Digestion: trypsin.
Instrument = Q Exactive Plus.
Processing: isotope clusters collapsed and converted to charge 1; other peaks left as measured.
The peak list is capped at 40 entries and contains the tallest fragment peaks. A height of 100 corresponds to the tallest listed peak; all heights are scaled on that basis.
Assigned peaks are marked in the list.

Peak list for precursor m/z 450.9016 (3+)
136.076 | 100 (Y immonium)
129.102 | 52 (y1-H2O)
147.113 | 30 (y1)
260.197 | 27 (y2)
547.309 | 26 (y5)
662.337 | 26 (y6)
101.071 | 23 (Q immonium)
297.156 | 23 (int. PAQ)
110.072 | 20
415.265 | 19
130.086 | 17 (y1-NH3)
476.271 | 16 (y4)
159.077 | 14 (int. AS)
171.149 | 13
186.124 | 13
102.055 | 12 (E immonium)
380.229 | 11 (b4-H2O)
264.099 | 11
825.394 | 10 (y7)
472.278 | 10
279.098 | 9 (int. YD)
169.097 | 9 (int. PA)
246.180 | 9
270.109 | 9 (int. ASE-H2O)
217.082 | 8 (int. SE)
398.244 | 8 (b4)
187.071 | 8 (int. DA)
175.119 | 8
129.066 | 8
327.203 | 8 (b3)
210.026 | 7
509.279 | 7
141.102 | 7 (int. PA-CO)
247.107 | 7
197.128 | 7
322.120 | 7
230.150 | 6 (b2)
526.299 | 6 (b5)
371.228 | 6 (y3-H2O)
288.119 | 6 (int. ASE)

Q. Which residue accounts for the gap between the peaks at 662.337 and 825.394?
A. A gap of 163.057 fits tyrosine (Y), residue mass 163.063.

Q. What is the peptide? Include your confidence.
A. KTPAQYDASELK
Conf.: 99%